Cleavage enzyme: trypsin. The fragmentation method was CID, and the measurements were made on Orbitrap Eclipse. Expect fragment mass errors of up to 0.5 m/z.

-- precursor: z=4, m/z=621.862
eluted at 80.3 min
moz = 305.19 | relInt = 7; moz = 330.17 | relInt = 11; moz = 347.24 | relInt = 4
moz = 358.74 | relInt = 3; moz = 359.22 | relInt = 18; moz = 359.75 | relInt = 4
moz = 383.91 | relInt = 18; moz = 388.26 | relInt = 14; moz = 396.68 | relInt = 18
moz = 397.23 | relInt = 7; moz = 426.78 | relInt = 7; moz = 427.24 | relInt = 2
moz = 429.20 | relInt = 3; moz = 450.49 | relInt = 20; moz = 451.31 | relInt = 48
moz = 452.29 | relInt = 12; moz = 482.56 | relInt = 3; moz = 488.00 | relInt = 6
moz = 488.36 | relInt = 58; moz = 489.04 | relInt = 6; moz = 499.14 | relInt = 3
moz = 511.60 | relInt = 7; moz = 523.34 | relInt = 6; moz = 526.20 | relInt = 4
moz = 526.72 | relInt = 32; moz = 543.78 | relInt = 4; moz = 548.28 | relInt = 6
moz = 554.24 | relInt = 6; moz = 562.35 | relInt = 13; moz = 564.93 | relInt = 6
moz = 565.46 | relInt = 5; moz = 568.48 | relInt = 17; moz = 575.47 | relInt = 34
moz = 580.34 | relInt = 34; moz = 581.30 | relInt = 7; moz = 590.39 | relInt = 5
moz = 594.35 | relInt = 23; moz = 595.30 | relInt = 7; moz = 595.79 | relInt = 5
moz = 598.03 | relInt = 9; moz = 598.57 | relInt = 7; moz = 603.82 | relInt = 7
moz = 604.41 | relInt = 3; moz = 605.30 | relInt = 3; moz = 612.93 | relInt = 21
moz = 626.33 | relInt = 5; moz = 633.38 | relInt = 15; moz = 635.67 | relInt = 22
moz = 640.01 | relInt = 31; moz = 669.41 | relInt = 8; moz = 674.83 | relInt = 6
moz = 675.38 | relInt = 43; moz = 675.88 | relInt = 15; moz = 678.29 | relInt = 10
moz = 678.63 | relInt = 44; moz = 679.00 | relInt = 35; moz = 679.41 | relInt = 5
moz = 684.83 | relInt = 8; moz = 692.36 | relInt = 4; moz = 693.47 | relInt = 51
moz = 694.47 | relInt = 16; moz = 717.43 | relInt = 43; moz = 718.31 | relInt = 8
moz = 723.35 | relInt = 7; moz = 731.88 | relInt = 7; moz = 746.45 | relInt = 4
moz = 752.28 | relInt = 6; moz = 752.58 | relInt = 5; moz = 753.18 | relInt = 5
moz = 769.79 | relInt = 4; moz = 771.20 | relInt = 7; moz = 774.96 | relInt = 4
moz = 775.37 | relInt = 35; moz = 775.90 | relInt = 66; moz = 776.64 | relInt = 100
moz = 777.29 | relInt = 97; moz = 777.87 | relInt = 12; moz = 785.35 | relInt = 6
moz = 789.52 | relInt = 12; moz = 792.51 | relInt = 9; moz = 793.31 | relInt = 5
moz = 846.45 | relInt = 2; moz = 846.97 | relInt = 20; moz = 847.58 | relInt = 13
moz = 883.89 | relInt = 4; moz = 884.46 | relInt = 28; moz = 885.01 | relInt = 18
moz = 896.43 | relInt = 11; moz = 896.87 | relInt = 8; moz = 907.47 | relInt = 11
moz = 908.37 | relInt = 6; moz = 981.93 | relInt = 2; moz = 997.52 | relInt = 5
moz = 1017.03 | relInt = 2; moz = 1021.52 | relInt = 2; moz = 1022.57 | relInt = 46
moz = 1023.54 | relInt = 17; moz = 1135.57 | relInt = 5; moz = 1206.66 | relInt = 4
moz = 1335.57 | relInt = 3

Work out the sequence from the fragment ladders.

A precursor at m/z 621.862 with charge 4+ means a neutral mass of 2483.419 Da.

y ions: C-terminus first, starting mass water plus a proton (19.018):
y1 451.31: +432.29 = K(+304.21)
y2 580.34: +129.03 = E
y3 717.43: +137.09 = H
Delta mass, final y ion to intact peptide (MH+): 1767.00 = a gap, not read here

b fragments, read from the N-terminus, starting with one proton (1.007):
b2 523.34: +522.33 = a gap that may be A + F, or A + M(+15.99), or M + S, after taking off the terminal +304.21 (this step gives no order)
b3 594.35: +71.01 = A
b4 693.47: +99.12 = V
b5 792.51: +99.04 = V
b6 907.47: +114.96 = D
b7 1022.57: +115.10 = D
b8 1135.57: +113.00 = L/I
b9 1206.66: +71.09 = A

Across the two ladders, b 1206.66 to the complement of y 717.43: 561.34 = a gap that may be E + K(+304.21) (this step gives no order)

Putting the steps together: {522.33}AVVDDLA{561.34}HEK[TMTpro]. This is not a full sequence. Read L as L or I.

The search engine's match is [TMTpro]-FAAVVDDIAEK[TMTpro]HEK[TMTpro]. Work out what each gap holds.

Gap 522.33 -> [TMTpro]-FA (522.313)
Gap 561.34 -> EK[TMTpro] (561.345)
Total: 2483.421 Da calculated, 2483.419 Da from the precursor.

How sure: 99%
Identified fragments: y3^2 at 359.22, y1 at 451.31, y7^3 at 488.36, b2 at 523.34, y8^3 at 526.72, y2-H2O at 562.35, b8^2 at 568.48, y4^2 at 575.47, y2 at 580.34, y2 isotope at 581.30, b3 at 594.35, b3 isotope at 595.30, y10^3 at 598.03, b9^2 at 603.82, b12^3 at 635.67, y5^2 at 640.01, y6^2 at 675.88, y13^3 or b13^3 at 678.63, b4 at 693.47, b4 isotope at 694.47, y3 at 717.43, y3 isotope at 718.31, y8^2 at 789.52, b5 at 792.51, y9^2 at 846.97, b11^2 at 884.46, y10^2 at 896.43, b6 at 907.47, b6 isotope at 908.37, b7 at 1022.57, b7 isotope at 1023.54, b8 at 1135.57, b9 at 1206.66